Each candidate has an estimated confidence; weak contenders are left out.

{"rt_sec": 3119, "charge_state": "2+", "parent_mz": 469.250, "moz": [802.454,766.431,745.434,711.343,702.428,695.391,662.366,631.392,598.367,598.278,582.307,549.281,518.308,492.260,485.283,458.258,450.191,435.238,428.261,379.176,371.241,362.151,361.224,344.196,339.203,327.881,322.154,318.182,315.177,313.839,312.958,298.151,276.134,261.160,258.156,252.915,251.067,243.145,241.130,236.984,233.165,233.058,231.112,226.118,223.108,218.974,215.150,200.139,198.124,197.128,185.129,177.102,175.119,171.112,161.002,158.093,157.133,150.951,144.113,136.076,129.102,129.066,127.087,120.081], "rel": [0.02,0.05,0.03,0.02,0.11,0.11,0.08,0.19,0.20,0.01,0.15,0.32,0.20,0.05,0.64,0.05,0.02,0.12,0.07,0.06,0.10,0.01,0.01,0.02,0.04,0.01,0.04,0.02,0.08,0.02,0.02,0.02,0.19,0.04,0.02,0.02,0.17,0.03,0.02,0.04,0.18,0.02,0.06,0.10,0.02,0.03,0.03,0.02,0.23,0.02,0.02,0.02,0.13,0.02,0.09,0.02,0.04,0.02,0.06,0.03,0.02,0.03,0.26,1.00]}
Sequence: AGFIGLGM[+15.9949]R
ID confidence: near certain
Molecular formula: C41H68N12O11S
Calculated monoisotopic mass: 936.4851 Da
Bonds covered: 7 of 8
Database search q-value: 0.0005
Measured neutral mass: 936.485 Da
Stretches of unproven order: A1-G2
Peaks accounted for:
175.12,y1
322.15,y2
379.18,y3
492.26,y4
549.28,y5
662.37,y6
129.07,b2
276.13,b3
158.09,y1-17
258.16,y2-64
315.18,y3-64
362.15,y3-17
428.26,y4-64
485.28,y5-64
598.37,y6-64
745.43,y7-64
802.45,y8-64
318.18,int(GFI)
120.08,immonium F

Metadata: The peptides result from digestion with trypsin.